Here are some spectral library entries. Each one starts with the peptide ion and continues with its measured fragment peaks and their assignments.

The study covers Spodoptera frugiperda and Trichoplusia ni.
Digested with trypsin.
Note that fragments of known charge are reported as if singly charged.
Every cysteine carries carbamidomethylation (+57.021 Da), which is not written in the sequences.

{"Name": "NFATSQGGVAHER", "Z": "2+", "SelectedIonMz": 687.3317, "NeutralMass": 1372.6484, "mz_array": [120.081, 129.314, 133.470, 160.520, 169.494, 175.119, 234.123, 241.092, 260.196, 262.119, 266.286, 333.154, 355.070, 357.066, 358.068, 359.028, 360.029, 361.026, 431.087, 532.235, 629.114, 670.324, 725.368, 853.422, 940.459, 979.966, 1041.510, 1112.548], "intensity_array": [11, 9, 8, 8, 10, 14, 45, 12, 10, 52, 10, 32, 11, 16, 19, 14, 21, 62, 44, 99, 12, 74, 57, 12, 97, 13, 100, 53], "annotation": ["imm F", "", "", "", "", "y1", "a2", "", "", "b2", "", "b3", "", "", "", "", "", "", "", "", "", "", "y7", "y8", "y9", "", "y10", "y11"]}
Posterior probability: 0.99

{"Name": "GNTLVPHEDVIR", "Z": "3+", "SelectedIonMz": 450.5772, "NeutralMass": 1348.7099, "mz_array": [127.051, 129.103, 147.113, 155.045, 159.092, 172.072, 173.129, 175.119, 181.097, 187.144, 208.109, 209.092, 211.144, 215.139, 235.119, 255.109, 260.197, 296.124, 323.172, 375.224, 381.214, 387.272, 415.219, 474.294, 502.299, 564.242, 599.390, 622.320, 631.342, 674.409, 768.400, 778.386, 834.361, 847.442, 865.454, 881.511, 964.524, 1023.465, 1103.589, 1229.667], "intensity_array": [5, 4, 8, 4, 4, 6, 4, 5, 5, 6, 4, 7, 3, 7, 7, 4, 22, 3, 4, 8, 6, 6, 3, 11, 10, 5, 3, 30, 28, 13, 57, 5, 5, 5, 100, 13, 11, 5, 5, 4], "annotation": ["", "", "", "b2-NH3", "", "b2", "", "y1", "", "int. TL-CO", "", "", "", "int. TL", "int. PH", "b3-H2O", "", "", "", "", "", "y3", "", "", "y4", "", "", "", "y5", "", "y6", "", "", "y7-H2O", "y7", "", "y8", "", "", ""]}
Posterior probability: 0.99

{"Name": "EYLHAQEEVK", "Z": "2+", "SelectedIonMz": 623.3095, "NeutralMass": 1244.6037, "mz_array": [129.102, 147.113, 178.211, 188.683, 198.018, 246.181, 261.921, 265.121, 293.112, 302.639, 373.924, 420.714, 572.934, 614.304, 703.364, 840.417, 1154.646], "intensity_array": [25, 27, 69, 16, 14, 21, 17, 26, 35, 17, 22, 100, 19, 36, 63, 63, 19], "annotation": ["y1-H2O", "y1", "", "", "", "y2", "", "a2", "b2", "", "", "y7++", "", "b5", "y6", "y7", ""]}
Posterior probability: 0.99

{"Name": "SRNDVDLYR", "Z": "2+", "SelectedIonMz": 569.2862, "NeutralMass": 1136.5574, "mz_array": [136.076, 175.119, 227.114, 321.156, 451.267, 473.211, 566.295, 665.362, 687.307, 780.392, 800.391, 894.433, 935.459, 963.456, 1033.512, 1107.557, 1120.542, 1137.565], "intensity_array": [1, 3, 2, 1, 8, 3, 2, 4, 11, 1, 4, 4, 2, 3, 1, 1, 2, 100], "annotation": ["imm Y", "y1", "b2-NH3", "y2-NH3", "y3", "b4", "y4", "y5", "b6", "y6", "b7", "y7", "a8", "b8", "y8-NH3", "", "", "parent"]}
Posterior probability: 0.99

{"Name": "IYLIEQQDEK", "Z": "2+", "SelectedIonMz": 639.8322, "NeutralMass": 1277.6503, "mz_array": [120.081, 129.102, 136.076, 147.113, 147.413, 178.211, 184.072, 187.106, 202.082, 213.050, 230.077, 234.145, 249.160, 277.155, 282.074, 299.099, 317.109, 321.176, 390.241, 392.215, 398.166, 505.301, 506.301, 620.326, 621.327, 647.299, 733.413, 734.415, 776.345, 844.448, 845.449, 861.470, 862.473, 889.437, 890.424, 959.441, 961.533, 1002.507, 1048.571, 1165.578], "intensity_array": [20, 9, 31, 19, 22, 10, 19, 8, 23, 17, 73, 21, 70, 53, 15, 91, 22, 30, 18, 50, 9, 10, 16, 21, 29, 8, 22, 44, 51, 25, 32, 9, 59, 45, 20, 17, 29, 100, 32, 26], "annotation": ["", "y1-H2O", "imm Y", "y1", "", "", "", "", "", "", "", "", "a2", "b2", "", "", "", "", "b3", "", "", "", "", "", "", "y5", "", "", "y6", "", "", "", "", "y7", "", "", "", "y8", "", "y9"]}
Posterior probability: 0.99

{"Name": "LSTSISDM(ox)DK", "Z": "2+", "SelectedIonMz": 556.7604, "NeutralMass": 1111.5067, "mz_array": [120.081, 125.108, 129.102, 147.113, 147.393, 147.416, 155.118, 161.092, 171.076, 173.129, 176.935, 178.235, 183.113, 189.087, 199.039, 201.123, 244.166, 266.152, 279.135, 284.161, 345.176, 353.182, 371.193, 383.377, 409.178, 447.699, 524.205, 547.233, 554.424, 611.234, 660.324, 686.795, 724.317, 747.360, 811.353, 848.399, 912.402, 935.433, 963.413, 999.430], "intensity_array": [3, 3, 6, 5, 10, 13, 12, 3, 6, 37, 3, 9, 5, 16, 3, 31, 4, 3, 23, 20, 6, 12, 7, 3, 17, 17, 13, 27, 4, 100, 7, 4, 35, 25, 66, 31, 59, 28, 19, 57], "annotation": ["", "", "y1-H2O", "y1", "", "", "", "int. ST-CO", "int. ST-H2O", "a2", "", "", "b2-H2O", "int. ST", "", "b2", "", "", "", "b3-H2O", "y3-CH4SO", "", "b4-H2O", "", "y3", "y8-H2O++", "y4", "y5-CH4SO", "", "y5", "y6-CH4SO", "", "y6", "", "y7", "y8-CH4SO", "y8", "y9-CH4SO", "", "y9"]}
Posterior probability: 0.99